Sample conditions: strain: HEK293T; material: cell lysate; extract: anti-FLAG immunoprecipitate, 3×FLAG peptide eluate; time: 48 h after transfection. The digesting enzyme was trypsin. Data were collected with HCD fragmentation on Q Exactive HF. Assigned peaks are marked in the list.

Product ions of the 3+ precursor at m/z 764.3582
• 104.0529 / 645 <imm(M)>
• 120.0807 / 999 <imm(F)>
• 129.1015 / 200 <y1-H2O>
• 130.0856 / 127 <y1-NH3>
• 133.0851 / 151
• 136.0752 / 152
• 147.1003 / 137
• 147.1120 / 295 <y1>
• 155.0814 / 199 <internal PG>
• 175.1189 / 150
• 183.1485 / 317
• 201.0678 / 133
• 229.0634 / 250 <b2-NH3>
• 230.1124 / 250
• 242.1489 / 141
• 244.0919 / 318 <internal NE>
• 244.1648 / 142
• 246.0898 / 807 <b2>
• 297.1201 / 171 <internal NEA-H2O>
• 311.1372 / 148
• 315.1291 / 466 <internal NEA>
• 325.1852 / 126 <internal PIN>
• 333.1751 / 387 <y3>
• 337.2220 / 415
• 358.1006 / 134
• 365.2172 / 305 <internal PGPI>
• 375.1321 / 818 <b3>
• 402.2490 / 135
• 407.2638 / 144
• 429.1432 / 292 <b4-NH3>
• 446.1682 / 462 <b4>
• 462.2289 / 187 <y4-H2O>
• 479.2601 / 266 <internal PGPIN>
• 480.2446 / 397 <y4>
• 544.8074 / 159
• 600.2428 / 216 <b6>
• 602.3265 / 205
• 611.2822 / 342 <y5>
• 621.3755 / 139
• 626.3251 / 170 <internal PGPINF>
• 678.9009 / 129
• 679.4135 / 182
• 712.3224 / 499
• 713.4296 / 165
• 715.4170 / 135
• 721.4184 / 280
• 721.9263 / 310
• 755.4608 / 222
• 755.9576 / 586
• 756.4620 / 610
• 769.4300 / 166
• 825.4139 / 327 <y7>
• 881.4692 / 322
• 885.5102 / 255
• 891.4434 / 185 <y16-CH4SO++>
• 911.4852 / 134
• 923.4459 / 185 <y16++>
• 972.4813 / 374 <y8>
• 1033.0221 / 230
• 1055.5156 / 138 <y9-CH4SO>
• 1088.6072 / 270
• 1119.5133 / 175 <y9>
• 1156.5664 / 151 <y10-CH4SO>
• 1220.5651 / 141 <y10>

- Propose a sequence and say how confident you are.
    MNEAPGPINFTM[Oxidation]FLTMFGEK (99%)

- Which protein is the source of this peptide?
  Myosin regulatory light chain 12A (MYL12A, P19105), residues 73 to 92; the same sequence is also encoded elsewhere (other genes: 1).

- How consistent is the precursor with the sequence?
  Error in ppm: +2.4 (calculated m/z 764.3564).